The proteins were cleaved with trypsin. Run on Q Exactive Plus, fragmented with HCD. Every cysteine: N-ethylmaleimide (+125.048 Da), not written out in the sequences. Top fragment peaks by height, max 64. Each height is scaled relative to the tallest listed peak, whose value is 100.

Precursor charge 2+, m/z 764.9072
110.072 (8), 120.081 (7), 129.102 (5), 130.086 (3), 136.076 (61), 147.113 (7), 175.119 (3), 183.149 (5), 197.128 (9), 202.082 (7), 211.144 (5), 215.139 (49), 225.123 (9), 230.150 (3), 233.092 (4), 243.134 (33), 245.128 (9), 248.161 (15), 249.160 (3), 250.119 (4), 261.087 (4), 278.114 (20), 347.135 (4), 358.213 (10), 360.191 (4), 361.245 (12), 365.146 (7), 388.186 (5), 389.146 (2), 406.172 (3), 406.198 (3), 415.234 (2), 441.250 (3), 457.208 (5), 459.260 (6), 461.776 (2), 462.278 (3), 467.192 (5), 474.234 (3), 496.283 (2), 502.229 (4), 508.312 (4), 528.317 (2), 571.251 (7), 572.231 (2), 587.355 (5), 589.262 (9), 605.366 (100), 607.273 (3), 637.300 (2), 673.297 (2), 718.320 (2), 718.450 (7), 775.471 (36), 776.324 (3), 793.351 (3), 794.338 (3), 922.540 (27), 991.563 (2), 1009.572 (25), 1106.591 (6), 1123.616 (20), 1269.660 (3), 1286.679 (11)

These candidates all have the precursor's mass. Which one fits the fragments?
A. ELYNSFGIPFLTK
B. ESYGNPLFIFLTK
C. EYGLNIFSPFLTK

(A)
Matching the b and y ions to the spectrum gives 15 for A, 4 for B and 5 for C.

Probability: 99%
Fragment annotation:
147.11: y(1)
248.16: y(2)
361.25: y(3)
508.31: y(4)
605.37: y(5)
718.45: y(6)
775.47: y(7)
922.54: y(8)
461.78: y(8)++
1009.57: y(9)
1123.62: y(10)
1286.68: y(11)
243.13: b(2)
406.20: b(3)
607.27: b(5)
129.10: y(1)-H2O
130.09: y(1)-NH3
230.15: y(2)-H2O
587.36: y(5)-H2O
991.56: y(9)-H2O
496.28: y(9)-H2O++
1106.59: y(10)-NH3
1269.66: y(11)-NH3
225.12: b(2)-H2O
388.19: b(3)-H2O
502.23: b(4)-H2O
589.26: b(5)-H2O
793.35: b(7)-H2O
794.34: b(7)-NH3
215.14: a(2)
183.15: internal IP-CO
202.08: internal NS
211.14: internal IP
245.13: internal PF
250.12: internal YN-CO
278.11: internal YN
347.14: internal YNS-H2O
358.21: internal IPF
365.15: internal YNS
406.17: internal NSFG
415.23: internal FGIP
459.26: internal PFLT
120.08: imm. F
136.08: imm. Y